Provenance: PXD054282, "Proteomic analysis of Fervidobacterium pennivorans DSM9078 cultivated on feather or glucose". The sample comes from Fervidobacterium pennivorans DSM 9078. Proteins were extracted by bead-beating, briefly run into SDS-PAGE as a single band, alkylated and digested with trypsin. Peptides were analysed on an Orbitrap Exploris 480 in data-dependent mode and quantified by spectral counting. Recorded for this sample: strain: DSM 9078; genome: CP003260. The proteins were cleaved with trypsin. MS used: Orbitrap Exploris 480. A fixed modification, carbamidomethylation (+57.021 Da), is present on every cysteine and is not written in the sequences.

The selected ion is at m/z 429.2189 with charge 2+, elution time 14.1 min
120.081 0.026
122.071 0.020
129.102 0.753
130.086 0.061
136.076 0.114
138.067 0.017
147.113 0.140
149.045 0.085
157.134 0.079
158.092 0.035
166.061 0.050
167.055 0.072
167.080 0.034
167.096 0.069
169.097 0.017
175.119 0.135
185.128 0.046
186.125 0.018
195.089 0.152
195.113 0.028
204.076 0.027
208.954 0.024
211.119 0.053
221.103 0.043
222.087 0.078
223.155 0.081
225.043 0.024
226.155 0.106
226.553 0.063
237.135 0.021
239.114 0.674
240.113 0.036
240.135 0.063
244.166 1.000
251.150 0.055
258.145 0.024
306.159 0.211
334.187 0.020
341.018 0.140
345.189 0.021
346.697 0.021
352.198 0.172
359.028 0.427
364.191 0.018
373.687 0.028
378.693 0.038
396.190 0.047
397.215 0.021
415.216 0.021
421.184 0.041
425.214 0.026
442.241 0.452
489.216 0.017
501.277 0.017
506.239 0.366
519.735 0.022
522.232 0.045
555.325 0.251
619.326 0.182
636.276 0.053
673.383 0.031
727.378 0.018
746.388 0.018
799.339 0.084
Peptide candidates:
  THIPM(ox)SR 95%
Modifications: oxidation on M5 | Formula: C35H60N12O11S | Precursor mass error: +0.8 ppm | Cleavages seen: 4 of 6 | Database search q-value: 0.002 | Protein match: Aspartate--tRNA ligase (aspS, H9UEJ4) | Position in protein: 321-327 | Taxon: Fervidobacterium pennivorans | Order taken from the database: P4-S6
What each peak is: y1 at 175.12 | y4 at 506.24 | y5 at 619.33 | y6²⁺ at 378.69 | b2 at 239.11 | b3 at 352.20 | y1-NH3 at 158.09 | y3-CH4SO at 345.19 | y4-CH4SO at 442.24 | y4-NH3 at 489.22 | y5-CH4SO at 555.33 | y6-CH4SO²⁺ at 346.70 | b2-H2O at 221.10 | b3-H2O at 334.19 | a2 at 211.12
Looks chimeric with: TKEKYNTDMR/3 at m/z 429.21, with y2 at 306.16 | y3 at 421.18 | y4 at 522.23 | y5 at 636.28 | y6 at 799.34